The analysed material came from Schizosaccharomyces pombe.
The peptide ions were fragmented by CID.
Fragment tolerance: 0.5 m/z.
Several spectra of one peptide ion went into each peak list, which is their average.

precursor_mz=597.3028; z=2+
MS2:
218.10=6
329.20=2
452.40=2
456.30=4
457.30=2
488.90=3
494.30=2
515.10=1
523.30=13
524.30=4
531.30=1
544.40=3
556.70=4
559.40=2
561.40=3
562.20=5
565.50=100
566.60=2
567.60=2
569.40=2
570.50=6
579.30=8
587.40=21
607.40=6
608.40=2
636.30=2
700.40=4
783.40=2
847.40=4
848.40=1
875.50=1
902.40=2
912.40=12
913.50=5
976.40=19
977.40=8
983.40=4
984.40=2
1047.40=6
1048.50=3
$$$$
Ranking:
* RAPM[Oxidation]DLFEAK, probability 0.99
PTMs: oxidation on M4; Chemical formula: C52H84N14O16S; Matched intensity: 30%; Bond coverage: 5 of 9; Protein: Heat shock protein 90 homolog (swo1, P41887); Protein positions: 321-330; Taxon: Schizosaccharomyces pombe; Order not shown by the fragments: R1-D5
Peak annotations:
y2	218.10
y3-H2O	329.20
y4	494.30
b5	587.40
y5	607.40
y5 isotope	608.40
b6	700.40
b7	847.40
b7 isotope	848.40
b8	976.40
b8 isotope	977.40
b9	1047.40
b9 isotope	1048.50